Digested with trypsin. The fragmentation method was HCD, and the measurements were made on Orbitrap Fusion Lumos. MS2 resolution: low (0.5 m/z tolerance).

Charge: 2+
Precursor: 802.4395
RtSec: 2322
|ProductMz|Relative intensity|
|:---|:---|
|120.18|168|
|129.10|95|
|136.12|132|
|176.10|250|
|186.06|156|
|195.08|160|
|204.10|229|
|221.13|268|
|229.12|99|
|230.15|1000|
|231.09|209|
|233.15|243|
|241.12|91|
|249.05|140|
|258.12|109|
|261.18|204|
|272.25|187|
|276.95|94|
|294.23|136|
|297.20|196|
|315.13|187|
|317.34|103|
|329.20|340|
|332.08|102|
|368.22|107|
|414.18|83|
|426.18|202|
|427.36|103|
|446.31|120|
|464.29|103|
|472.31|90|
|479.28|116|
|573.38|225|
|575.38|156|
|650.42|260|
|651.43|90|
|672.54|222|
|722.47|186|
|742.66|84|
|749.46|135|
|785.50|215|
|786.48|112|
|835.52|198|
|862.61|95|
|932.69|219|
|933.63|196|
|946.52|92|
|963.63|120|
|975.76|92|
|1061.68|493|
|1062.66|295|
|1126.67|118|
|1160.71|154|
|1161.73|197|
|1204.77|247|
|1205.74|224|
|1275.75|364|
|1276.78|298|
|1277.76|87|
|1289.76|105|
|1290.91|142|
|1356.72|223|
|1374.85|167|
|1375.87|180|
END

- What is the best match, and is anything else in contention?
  {"TQVAGGDLLVGEGIFK": "confident, 99%"}

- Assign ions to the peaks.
  b2 at 230.15, y13 at 1275.75, b3 at 329.20, y13 13C at 1276.78, y6 at 650.42, y12 at 1204.77, y12 13C at 1205.74, y14 13C at 1375.87, imm. F at 120.18, y14 at 1374.85, y5-H2O at 575.38, y2 at 294.23, y7 at 749.46, y4-H2O at 446.31, y4 at 464.29, y1-H2O at 129.10, y8 at 862.61, y9 at 975.76, y6 13C at 651.43

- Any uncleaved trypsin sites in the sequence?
  No, none.